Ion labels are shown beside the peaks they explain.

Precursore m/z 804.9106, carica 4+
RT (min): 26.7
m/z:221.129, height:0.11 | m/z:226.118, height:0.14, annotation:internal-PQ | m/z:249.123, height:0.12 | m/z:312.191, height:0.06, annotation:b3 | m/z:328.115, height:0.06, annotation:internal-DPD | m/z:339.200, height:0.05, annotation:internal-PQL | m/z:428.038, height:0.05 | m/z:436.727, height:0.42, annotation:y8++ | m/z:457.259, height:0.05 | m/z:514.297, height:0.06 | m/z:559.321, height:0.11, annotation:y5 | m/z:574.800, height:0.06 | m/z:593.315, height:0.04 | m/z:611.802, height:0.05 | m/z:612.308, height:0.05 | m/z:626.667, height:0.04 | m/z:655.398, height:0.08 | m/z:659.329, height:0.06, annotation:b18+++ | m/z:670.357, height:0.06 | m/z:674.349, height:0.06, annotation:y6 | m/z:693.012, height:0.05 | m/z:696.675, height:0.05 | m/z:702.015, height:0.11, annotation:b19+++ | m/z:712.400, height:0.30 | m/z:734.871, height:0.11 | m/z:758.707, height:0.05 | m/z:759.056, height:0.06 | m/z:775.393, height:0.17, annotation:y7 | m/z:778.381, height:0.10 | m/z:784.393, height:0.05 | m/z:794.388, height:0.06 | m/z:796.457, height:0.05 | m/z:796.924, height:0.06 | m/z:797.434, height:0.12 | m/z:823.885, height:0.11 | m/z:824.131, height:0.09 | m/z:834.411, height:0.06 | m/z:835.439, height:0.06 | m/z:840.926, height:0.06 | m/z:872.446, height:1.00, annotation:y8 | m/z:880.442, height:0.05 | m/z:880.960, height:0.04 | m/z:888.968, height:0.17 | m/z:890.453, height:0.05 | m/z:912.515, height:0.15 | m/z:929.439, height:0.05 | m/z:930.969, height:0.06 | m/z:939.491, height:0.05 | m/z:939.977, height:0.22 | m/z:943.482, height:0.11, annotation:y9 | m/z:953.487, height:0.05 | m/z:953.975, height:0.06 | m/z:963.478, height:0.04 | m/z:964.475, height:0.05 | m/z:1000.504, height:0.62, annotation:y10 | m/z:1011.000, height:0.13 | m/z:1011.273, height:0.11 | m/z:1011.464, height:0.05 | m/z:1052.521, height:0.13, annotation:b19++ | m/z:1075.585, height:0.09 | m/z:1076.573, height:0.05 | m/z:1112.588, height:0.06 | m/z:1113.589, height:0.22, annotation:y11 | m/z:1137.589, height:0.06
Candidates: {"TPLGTVLHTGDW(diox)KIDPDPQLGAPTDEAAIR": "30%"}

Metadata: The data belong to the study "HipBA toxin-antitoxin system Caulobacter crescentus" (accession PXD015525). The sample was taken from Caulobacter vibrioides NA1000. The study examines three hipBA toxin-antitoxin modules in Caulobacter crescentus and their role in antibiotic persistence and phosphorylation of aminoacyl-tRNA synthetases. These runs are an initial phosphoproteome of unstressed wild-type NA1000 in exponential growth, analysed as strong cation exchange fractions enriched for phosphopeptides. Conditions of this sample: strain: NA1000; material: cells; genotype: wild type; time: exponential phase; medium: PYE; extract: SCX fraction, IMAC phosphopeptide enrichment. Peptides were generated by digestion with trypsin. Instrument = Q Exactive; fragmentation = HCD.